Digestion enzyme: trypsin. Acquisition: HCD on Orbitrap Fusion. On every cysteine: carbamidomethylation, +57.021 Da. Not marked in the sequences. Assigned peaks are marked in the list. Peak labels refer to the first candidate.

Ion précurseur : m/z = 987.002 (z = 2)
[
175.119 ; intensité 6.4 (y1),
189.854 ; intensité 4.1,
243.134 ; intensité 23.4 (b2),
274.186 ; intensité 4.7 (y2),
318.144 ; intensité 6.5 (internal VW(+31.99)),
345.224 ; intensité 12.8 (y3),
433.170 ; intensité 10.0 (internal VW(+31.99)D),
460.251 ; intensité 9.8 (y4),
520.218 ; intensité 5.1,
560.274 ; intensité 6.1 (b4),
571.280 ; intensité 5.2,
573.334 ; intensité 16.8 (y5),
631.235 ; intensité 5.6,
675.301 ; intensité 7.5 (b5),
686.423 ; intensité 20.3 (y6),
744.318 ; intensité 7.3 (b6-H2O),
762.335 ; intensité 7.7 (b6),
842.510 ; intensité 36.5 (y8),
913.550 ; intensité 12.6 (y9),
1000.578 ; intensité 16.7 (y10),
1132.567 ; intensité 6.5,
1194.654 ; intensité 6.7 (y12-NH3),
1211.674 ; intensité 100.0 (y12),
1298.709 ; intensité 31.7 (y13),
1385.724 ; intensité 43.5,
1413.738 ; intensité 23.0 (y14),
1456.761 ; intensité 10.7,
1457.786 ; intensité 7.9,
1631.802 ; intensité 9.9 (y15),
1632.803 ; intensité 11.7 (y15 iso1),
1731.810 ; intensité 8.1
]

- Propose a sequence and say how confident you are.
  LEVW(+31.99)DSPNSAGVIIDAVR - probable, 90%

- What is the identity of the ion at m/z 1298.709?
  The peak at m/z 1298.709 is y13: the last 13 residues (SPNSAGVIIDAVR), charge 1+.

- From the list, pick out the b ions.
  b2, b4, b5 and b6.